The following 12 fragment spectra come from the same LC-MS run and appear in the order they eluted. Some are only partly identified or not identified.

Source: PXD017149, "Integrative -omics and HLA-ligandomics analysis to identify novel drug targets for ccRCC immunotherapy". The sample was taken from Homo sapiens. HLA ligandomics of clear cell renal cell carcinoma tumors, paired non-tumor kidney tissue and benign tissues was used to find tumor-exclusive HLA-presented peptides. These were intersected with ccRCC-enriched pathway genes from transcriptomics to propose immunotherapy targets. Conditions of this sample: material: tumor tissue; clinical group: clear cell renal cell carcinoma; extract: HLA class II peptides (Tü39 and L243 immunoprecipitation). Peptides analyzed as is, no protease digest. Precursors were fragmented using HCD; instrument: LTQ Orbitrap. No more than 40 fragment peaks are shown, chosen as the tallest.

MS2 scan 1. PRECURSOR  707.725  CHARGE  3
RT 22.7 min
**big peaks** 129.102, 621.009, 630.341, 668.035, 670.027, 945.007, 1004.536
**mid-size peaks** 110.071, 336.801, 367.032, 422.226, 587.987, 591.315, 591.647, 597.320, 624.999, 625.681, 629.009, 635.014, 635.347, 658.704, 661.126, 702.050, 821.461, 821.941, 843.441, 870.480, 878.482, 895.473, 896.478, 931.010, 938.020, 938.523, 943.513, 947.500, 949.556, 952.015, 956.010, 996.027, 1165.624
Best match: IPANREFKSEKGRNKFVT - high, 90%
Monoisotopic mass: 2120.1491 Da | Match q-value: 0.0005 | Precursor neutral mass: 2120.153 Da
Assignments:
- y17 2+, 1004.536
- y17 3+, 670.027
- b15 2+, 878.482
- y16 2+, 956.010
- y17-NH3 2+, 996.027
- b8-H2O, 938.523
- y7, 821.461
- y5-NH3, 591.315
- b16 2+, 952.015
- y16-NH3 2+, 947.500
- parent-NH3 3+, 702.050
- y10, 1165.624
- y8, 949.556

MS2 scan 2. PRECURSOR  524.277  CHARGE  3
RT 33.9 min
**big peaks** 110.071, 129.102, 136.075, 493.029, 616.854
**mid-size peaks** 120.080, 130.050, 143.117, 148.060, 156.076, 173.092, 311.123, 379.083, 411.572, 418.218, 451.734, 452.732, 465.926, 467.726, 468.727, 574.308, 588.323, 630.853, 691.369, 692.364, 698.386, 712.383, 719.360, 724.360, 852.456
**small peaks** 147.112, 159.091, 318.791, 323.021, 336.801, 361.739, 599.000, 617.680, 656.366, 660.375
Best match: NRFIGMKSRGIYE - very high, 99%
Monoisotopic mass: 1569.8086 Da | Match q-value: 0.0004 | Precursor neutral mass: 1569.809 Da
Assignments:
- imm(Y), 136.075
- b5, 588.323
- y6, 724.360
- imm(F), 120.080
- y1, 148.060
- b11 2+, 630.853
- b12 2+, 712.383
- b6, 719.360
- y7, 852.456
- y2, 311.123
- b10 2+, 574.308
- b3, 418.218
- a6, 691.369
- y1-H2O, 130.050

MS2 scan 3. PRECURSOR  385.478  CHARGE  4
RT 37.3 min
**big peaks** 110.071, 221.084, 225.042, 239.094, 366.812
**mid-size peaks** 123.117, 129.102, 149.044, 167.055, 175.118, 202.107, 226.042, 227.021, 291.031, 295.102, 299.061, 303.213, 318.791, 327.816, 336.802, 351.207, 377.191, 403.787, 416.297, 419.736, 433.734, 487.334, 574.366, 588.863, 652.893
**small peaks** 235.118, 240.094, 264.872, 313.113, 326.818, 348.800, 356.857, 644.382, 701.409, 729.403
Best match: HPQFRSIVSALKR - very high, 99%
Monoisotopic mass: 1537.8841 Da | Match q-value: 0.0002 | Precursor neutral mass: 1537.883 Da
Assignments:
- imm(H), 110.071
- y1, 175.118
- y5, 574.366
- y2, 303.213
- y3, 416.297
- y11 2+, 652.893
- y4, 487.334
- y10 2+, 588.863
- b7 2+, 433.734
- b6 2+, 377.191
- PQFRSI internal, 729.403
- b2, 235.118
- y11-NH3 2+, 644.382

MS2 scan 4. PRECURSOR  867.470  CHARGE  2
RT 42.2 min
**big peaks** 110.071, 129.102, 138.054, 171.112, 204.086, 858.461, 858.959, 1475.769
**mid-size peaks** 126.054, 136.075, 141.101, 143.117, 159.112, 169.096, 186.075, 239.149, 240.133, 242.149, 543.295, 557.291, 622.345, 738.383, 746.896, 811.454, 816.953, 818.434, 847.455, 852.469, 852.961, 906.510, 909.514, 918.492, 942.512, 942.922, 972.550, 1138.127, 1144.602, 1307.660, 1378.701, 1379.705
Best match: VAAPAYSRALSRQLSSG - high, 90%
Monoisotopic mass: 1732.9220 Da | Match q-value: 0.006 | Precursor neutral mass: 1732.925 Da
Assignments:
- parent-NH3 2+, 858.959
- b2, 171.112
- parent-H2O 2+, 858.461
- y14-NH3, 1475.769
- imm(Y), 136.075
- AP internal, 169.096
- y14-NH3 2+, 738.383
- y14 2+, 746.896
- y11-NH3, 1144.602
- y9, 918.492
- b12 2+, 622.345
- AAP internal, 240.133
- a2, 143.117
- b3, 242.149
- AP-CO internal, 141.101
- y13-NH3 isotope, 1379.705
- y8, 847.455
- y13-NH3, 1378.701
- y12-NH3, 1307.660

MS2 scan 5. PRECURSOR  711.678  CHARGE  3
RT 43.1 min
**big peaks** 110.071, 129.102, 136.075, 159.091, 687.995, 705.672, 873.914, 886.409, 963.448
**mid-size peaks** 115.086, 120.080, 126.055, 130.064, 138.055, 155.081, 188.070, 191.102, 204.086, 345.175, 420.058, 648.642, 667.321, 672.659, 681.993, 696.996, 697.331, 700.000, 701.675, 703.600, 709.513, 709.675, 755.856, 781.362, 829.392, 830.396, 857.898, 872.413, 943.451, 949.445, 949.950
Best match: (+42.01)-STRSVSSSSYRRMFGGPGTA - high, 90%
Monoisotopic mass: 2132.0069 Da | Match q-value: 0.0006 | Precursor neutral mass: 2132.012 Da
Assignments:
- b16-NH3 2+, 886.409
- imm(Y), 136.075
- parent-H2O 3+, 705.672
- y17 2+, 873.914
- b18-NH3 2+, 963.448
- imm(F), 120.080
- b17 2+, 943.451
- y2, 191.102
- b15-NH3 2+, 857.898
- y16 2+, 830.396
- GP internal, 155.081
- b14-NH3 2+, 829.392
- b13-NH3 2+, 755.856
- y4, 345.175

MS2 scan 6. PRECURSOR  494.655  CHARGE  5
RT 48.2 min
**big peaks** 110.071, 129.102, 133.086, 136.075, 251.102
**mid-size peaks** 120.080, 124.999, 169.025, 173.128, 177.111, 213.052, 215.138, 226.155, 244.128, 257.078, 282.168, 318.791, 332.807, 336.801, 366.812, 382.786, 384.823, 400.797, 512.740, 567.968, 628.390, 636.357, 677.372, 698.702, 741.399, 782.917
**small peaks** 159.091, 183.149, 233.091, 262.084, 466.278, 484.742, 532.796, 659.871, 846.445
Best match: DYPKSLHM(+15.99)YANRLLDHRVPQ - high, 90%
Monoisotopic mass: 2468.2383 Da | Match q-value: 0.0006 | Precursor neutral mass: 2468.239 Da
Assignments:
- a2, 251.102
- imm(Y), 136.075
- imm(H), 110.071
- y5, 636.357
- y2, 244.128
- y12 2+, 741.399
- y17 3+, 698.702
- y11 2+, 659.871
- y7-H2O, 846.445
- KSLH internal, 466.278

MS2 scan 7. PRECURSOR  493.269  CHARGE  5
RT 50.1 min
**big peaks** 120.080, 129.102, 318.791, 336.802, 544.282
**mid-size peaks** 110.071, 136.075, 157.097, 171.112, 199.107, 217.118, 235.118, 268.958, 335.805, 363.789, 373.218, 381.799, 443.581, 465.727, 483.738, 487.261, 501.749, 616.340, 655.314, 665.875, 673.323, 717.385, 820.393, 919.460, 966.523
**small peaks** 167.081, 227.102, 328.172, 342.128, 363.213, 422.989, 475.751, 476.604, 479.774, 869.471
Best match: KSPEDLERLLPHKVFEGNRPT - high, 90%
Monoisotopic mass: 2461.3078 Da | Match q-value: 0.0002 | Precursor neutral mass: 2461.309 Da
Assignments:
- y5, 544.282
- imm(F), 120.080
- imm(H), 110.071
- y7, 820.393
- y8, 919.460
- y4, 487.261
- b2-NH3, 199.107
- y6, 673.323
- y2, 217.118
- y6-H2O, 655.314
- y3, 373.218
- b3 2+, 157.097
- y18 3+, 717.385
- GNR internal, 328.172
- PED internal, 342.128
- PHK internal, 363.213

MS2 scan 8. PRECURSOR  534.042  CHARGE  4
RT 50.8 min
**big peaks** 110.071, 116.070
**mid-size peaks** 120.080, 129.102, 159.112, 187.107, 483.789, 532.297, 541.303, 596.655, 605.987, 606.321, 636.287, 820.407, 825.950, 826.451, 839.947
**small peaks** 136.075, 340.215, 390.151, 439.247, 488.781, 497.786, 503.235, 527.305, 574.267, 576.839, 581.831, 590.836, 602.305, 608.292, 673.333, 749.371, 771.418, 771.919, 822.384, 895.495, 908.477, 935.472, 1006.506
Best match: EPKRTLTSVSVFVDHHLAP - low, 60%
Precursor neutral mass: 2132.139 Da
Assignments:
- y1, 116.070
- imm(H), 110.071
- imm(F), 120.080
- b15-H2O 2+, 839.947
- y2, 187.107
- b10-H2O 2+, 541.303
- b9-H2O 2+, 497.786
- b14-NH3 2+, 771.919
- b14-H2O 2+, 771.418
- b16-H2O 2+, 908.477
- b11-H2O 2+, 590.836
- y8, 935.472
- b8-H2O, 895.495
- DHH internal, 390.151
- DHHL internal, 503.235

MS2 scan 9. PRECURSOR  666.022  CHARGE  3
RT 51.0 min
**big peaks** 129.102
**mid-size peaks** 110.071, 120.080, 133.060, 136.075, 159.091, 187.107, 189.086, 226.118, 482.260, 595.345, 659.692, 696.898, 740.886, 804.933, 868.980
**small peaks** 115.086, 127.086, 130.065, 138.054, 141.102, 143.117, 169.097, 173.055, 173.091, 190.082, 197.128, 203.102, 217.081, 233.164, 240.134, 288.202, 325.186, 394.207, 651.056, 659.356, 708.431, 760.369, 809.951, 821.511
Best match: (-17.03)-QIKEIIIHQNYKVSEGN - high, 90%
Monoisotopic mass: 1995.0425 Da | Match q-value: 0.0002 | Precursor neutral mass: 1995.044 Da
Assignments:
- imm(Y), 136.075
- imm(H), 110.071
- b4, 482.260
- y1, 133.060
- b5, 595.345
- b6, 708.431
- y2-NH3, 173.055
- a2, 197.128
- b7, 821.511
- y2, 190.082

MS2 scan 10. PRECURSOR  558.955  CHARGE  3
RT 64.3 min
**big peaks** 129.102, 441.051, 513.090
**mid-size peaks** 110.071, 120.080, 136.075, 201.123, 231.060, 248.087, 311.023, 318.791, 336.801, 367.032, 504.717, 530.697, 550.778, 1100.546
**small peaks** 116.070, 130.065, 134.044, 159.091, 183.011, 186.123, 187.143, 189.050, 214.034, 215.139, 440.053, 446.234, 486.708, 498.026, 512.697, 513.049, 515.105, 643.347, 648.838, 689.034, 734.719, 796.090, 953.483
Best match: GKFHISPEGFLTIND - high, 90%
Monoisotopic mass: 1673.8413 Da | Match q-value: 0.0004 | Precursor neutral mass: 1673.843 Da
Assignments:
- imm(F), 120.080
- imm(H), 110.071
- y2, 248.087
- b10 2+, 550.778
- b10, 1100.546
- y2-NH3, 231.060
- y1, 134.044
- b9, 953.483
- b12-H2O 2+, 648.838
- b2, 186.123

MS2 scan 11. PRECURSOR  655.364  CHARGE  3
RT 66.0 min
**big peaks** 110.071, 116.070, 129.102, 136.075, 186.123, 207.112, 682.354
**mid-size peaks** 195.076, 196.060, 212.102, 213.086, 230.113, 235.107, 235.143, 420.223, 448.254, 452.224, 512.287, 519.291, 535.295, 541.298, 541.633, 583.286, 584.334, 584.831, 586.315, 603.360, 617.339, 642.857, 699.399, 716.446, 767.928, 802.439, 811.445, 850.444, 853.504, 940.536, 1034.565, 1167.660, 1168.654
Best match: YAGKYVPAIAHLIHSLNP - very high, 99%
Monoisotopic mass: 1963.0680 Da | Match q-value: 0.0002 | Precursor neutral mass: 1963.070 Da
Assignments:
- y1, 116.070
- GK internal, 186.123
- imm(Y), 136.075
- imm(H), 110.071
- b6, 682.354
- a2, 207.112
- y11-NH3, 1168.654
- b8, 850.444
- y11-H2O, 1167.660
- b5, 583.286
- y2-NH3, 213.086
- b13 2+, 699.399
- b2, 235.107
- y2, 230.113
- b12 2+, 642.857
- b4, 420.223
- b11 2+, 586.315
- PAIAHL internal, 603.360
- b10, 1034.565
- y11-NH3 2+, 584.831
- y11-H2O 2+, 584.334
- GKYV internal, 448.254
- y2-H2O, 212.102
- HSLN internal, 452.224
- b15 2+, 811.445
- b14 2+, 767.928
- b15-H2O 2+, 802.439

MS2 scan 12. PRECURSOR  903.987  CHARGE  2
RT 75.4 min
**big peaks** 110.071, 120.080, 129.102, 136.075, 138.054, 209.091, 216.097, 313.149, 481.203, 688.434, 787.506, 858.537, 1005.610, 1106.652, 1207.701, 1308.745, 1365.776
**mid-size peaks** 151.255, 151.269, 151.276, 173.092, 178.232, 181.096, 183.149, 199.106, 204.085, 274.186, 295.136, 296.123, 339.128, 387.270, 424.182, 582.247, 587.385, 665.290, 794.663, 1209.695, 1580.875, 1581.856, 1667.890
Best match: EPSQGTTTFAVTSILRV - very high, 99%
Monoisotopic mass: 1805.9523 Da | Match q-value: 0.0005 | Precursor neutral mass: 1805.959 Da
Assignments:
- y8, 858.537
- y13, 1365.776
- y9, 1005.610
- y6, 688.434
- y11, 1207.701
- y10, 1106.652
- imm(F), 120.080
- PSQ internal, 313.149
- b2-H2O, 209.091
- SQ internal, 216.097
- y12, 1308.745
- y7, 787.506
- b5-H2O, 481.203
- a2, 199.106
- y5, 587.385
- b6-H2O, 582.247
- b4-H2O, 424.182
- y2, 274.186
- y3, 387.270
- b3-H2O, 296.123